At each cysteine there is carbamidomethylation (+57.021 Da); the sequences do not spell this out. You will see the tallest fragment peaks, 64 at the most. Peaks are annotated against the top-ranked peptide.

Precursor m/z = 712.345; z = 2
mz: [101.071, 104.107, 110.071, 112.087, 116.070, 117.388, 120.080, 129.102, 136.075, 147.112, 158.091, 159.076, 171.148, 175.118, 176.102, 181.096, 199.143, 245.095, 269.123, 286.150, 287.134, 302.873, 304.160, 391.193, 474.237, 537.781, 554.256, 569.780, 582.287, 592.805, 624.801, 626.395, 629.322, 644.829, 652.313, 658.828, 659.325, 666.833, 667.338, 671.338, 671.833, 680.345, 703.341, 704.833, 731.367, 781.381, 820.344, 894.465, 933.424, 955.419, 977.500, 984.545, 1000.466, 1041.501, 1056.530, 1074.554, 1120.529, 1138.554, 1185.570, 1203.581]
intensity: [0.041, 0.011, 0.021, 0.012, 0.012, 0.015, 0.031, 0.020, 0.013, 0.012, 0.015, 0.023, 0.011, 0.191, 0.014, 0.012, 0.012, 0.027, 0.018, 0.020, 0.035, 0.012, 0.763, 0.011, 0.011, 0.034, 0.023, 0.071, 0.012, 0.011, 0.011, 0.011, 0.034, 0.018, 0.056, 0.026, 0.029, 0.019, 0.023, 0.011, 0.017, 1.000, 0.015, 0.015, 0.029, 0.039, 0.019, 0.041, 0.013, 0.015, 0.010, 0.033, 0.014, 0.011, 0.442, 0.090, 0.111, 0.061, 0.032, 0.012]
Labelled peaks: 175.118 -> y_1 +R, 304.160 -> y_2 +E, 629.322 -> y_5 +PID, 582.287 -> y_10^2+, 474.237 -> b_4, 1120.529 -> b_10, 158.091 -> y_1-17, 286.150 -> y_2-18, 287.134 -> y_2-17, 820.344 -> y_7-17, 933.424 -> y_8-17, 731.367 -> b_7-64, 1056.530 -> b_10-64, 1185.570 -> b_11-64, 680.345 -> p-64^2+, 703.341 -> p-18^2+, 112.087 -> Imm-R-17
Proposed sequence: IM(ox)NVIGEPIDER with a sodium ion in place of a proton (+21.982 Da) (unlocalised)
ID confidence: 40%

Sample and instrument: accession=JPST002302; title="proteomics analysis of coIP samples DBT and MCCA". The sample was taken from Mus musculus. The sample: genotype: wild type; treatment: anti-DBT antibody pull-down. The protease here was trypsin. The peptide ions were fragmented by HCD; the mass spectrometer was Q Exactive.